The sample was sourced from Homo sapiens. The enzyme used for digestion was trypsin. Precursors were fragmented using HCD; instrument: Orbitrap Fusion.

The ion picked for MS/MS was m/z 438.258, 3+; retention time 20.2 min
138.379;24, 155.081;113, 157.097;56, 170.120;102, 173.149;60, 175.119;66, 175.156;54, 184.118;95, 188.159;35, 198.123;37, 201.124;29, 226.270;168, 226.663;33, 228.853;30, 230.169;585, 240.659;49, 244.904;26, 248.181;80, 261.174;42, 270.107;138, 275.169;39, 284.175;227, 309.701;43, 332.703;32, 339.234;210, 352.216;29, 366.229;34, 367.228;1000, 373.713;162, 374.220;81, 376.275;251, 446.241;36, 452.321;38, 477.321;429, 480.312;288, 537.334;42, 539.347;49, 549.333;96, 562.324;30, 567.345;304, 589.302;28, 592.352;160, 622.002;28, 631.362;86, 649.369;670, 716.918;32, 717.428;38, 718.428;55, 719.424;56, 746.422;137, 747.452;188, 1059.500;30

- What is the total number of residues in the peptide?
  Residue count: 8.

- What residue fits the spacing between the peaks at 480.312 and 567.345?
  The residue mass of serine (S) is 87.032, which matches the gap of 87.033.

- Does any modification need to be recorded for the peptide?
  Yes. Modification list: a TMT 6/10/11-plex tag on the N-terminus and a TMT 6/10/11-plex tag on K8.

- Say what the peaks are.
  [(155.081, "int(PG)"), (184.118, "b1 2+"), (201.124, "int(IS)"), (230.169, "whole tag"), (240.659, "b2 2+"), (270.107, "int(PGD)"), (275.169, "b3-H2O 2+"), (284.175, "b3 2+"), (332.703, "b4 2+"), (339.234, "a1"), (367.228, "b1"), (373.713, "y5 2+"), (376.275, "y1"), (452.321, "a2"), (477.321, "y2"), (480.312, "b2"), (539.347, "a3"), (549.333, "b3-H2O"), (567.345, "b3"), (592.352, "y3"), (631.362, "y4-H2O"), (649.369, "y4"), (746.422, "y5")]

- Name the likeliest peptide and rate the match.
  (tmt)-HISPGDTK(tmt) (near certain, 99%)

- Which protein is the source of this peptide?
  DNA-directed RNA polymerase II subunit RPB1 (POLR2A, P24928), residues 620 to 627.

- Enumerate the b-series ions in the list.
  b1, b2, b3 and b4.